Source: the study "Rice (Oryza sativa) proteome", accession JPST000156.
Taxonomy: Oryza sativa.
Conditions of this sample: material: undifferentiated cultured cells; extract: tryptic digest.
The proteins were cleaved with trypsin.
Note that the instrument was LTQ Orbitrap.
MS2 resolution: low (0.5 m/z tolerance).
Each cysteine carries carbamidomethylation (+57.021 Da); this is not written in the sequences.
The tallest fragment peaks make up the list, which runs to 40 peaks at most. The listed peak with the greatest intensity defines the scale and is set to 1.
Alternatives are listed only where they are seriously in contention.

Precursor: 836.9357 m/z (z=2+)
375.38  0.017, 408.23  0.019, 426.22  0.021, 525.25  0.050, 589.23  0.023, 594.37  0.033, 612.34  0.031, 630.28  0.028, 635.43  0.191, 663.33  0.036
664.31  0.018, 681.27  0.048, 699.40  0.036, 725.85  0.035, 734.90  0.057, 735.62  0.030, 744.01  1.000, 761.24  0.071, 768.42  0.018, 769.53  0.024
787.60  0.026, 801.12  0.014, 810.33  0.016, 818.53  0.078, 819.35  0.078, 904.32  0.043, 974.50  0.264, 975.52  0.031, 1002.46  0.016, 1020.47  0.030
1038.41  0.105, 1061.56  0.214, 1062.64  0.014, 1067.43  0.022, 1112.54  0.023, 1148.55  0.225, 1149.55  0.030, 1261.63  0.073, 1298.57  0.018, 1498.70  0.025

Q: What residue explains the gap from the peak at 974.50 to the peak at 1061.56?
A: The difference is 87.06, which corresponds to serine (S), residue mass 87.03.

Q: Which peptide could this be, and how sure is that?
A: VSPQLSSPNQPYSLR, probability 99%

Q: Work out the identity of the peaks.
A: 525.25 -> b5, 594.37 -> b6-H2O, 612.34 -> b6, 635.43 -> y5, 681.27 -> b7-H2O, 699.40 -> b7, 734.90 -> y13-H2O²⁺, 744.01 -> y13²⁺, 787.60 -> y14²⁺, 974.50 -> y8, 975.52 -> y8+i, 1020.47 -> b10-H2O, 1038.41 -> b10, 1061.56 -> y9, 1062.64 -> y9+i, 1148.55 -> y10, 1149.55 -> y10+i, 1261.63 -> y11, 1298.57 -> b12, 1498.70 -> b14

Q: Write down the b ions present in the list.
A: b5, b6, b7, b10, b12 and b14.